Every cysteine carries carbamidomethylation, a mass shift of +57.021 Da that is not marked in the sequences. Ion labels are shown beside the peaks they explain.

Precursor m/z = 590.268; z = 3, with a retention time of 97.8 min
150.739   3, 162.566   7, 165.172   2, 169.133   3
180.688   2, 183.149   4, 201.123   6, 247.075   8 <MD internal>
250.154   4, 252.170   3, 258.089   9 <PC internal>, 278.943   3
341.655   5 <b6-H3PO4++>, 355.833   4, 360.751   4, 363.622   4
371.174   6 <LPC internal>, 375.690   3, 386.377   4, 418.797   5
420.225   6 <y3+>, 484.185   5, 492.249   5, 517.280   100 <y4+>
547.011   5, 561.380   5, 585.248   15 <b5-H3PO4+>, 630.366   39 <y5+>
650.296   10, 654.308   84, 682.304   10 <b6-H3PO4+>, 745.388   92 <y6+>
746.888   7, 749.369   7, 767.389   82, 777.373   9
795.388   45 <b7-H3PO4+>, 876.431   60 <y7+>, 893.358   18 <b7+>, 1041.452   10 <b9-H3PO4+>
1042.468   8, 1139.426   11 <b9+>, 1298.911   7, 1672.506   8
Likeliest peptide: KEEES[Phospho]PIMDLPCLK
Chance of being right: 0.99
Alternative assignments: none close
Modifications: phosphorylation on S5
Chemical formula: C72H122N17O28PS2
Calculated monoisotopic mass: 1767.7824 Da
Cleavages seen: 5 of 13
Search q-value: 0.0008
Protein: Microtubule-associated protein 1B-like isoform X1 (LOC113066880, A0A6P6ME03)
Location: 2915-2928
Observed mass: 1767.782 Da
Order not shown by the fragments: K1-I7, C12-K14

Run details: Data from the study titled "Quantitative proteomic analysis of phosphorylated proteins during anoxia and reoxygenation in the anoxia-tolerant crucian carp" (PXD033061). Sample organism: Carassius carassius. Conditions of this sample: material: brain; extract: phosphopeptides (TiO2 enrichment). The proteins underwent trypsin digestion. The peptides were measured on Q Exactive.